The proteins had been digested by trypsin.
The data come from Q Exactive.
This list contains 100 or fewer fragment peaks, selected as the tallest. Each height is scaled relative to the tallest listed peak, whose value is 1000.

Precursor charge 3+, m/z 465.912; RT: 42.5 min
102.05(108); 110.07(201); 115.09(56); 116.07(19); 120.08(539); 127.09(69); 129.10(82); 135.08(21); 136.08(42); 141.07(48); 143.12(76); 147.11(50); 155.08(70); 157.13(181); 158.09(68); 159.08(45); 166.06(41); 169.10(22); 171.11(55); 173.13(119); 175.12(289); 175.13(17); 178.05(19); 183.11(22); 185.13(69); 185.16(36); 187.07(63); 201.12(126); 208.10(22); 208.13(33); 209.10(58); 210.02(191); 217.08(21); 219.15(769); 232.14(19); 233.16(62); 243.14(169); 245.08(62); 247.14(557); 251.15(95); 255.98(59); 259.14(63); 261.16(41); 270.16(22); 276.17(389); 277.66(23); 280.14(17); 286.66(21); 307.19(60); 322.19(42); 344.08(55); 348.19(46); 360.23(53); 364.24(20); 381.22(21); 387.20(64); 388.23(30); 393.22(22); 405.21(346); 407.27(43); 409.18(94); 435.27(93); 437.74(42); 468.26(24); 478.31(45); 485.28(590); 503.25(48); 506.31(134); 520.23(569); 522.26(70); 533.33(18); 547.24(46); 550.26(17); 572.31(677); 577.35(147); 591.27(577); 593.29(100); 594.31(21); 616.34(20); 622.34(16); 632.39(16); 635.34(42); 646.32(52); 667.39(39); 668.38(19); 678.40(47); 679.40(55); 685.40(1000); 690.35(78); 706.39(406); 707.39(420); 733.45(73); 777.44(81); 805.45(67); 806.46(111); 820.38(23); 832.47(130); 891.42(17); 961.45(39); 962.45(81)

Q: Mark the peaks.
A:
591.27: y5
520.23: y4
706.39: b7
276.17: y2
405.21: y3
175.12: y1
110.07: H immonium
157.13: a2
577.35: b6
506.31: b5
102.05: E immonium
409.18: int HAAE
435.27: b4
690.35: y6
185.13: b2
158.09: y1-NH3
805.45: b8
387.20: y3-H2O
259.14: y2-NH3
678.40: a7
478.31: a5
407.27: a4
322.19: int LHA
961.45: y9
393.22: int LHAA
280.14: int HAA

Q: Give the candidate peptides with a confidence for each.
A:
1) ALLHAAEVADETR (prob. 99%)